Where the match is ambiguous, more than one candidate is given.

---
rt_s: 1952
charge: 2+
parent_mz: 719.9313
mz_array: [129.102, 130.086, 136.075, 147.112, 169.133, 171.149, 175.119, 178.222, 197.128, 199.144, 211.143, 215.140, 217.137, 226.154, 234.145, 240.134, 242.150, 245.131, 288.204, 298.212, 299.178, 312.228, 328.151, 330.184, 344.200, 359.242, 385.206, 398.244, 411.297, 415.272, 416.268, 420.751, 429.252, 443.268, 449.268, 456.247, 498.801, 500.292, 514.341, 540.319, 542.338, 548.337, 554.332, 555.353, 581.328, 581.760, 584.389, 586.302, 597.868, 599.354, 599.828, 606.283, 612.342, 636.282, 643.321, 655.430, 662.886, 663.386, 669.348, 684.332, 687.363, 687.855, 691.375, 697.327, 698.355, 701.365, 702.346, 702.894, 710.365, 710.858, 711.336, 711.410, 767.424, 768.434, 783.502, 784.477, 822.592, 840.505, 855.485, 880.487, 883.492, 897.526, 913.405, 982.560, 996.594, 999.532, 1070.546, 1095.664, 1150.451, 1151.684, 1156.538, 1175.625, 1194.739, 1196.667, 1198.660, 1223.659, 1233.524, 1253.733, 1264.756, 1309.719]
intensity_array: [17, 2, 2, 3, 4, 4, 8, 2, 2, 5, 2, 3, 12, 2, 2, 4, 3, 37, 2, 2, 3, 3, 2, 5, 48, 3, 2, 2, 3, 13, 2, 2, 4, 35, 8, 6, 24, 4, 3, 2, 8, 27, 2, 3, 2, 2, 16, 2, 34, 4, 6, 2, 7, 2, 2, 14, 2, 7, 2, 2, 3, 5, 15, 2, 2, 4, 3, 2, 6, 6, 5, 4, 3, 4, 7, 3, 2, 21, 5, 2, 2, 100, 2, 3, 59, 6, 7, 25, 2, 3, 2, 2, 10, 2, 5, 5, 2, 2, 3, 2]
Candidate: LMVVVGGQAPKAIR
Confidence: 99%
Mods: none
Molecular formula: C64H115N19O16S
Monoisotopic mass: 1437.8490 Da
Backbone bonds with an ion: 11 of 13
Observed mass: 1437.848 Da
Residues the ladder does not order: G7-Q8, P10-K11
Labelled peaks:
  171.149 internal-VV-CO
  175.119 y1+
  199.144 internal-VV
  217.137 a2+
  226.154 internal-PK
  245.131 b2+
  288.204 y2+
  298.212 internal-VVV
  330.184 internal-MVV
  344.200 b3+
  359.242 y3+
  415.272 a4+
  420.751 y8++
  429.252 internal-MVVV
  443.268 b4+
  449.268 y9++
  498.801 y10++
  514.341 a5+
  542.338 b5+
  548.337 y11++
  584.389 y5+
  597.868 y12++
  599.354 b6+
  655.430 y6+
  663.386 y13++
  711.410 p-NH3++
  840.505 y8+
  855.485 b9+
  897.526 y9+
  996.594 y10+
  1095.664 y11+
  1194.739 y12+
  1264.756 b13+

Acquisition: Recorded for this sample: run type: standard. MS/MS fragmentation: HCD. Sample: chemically synthesised peptides.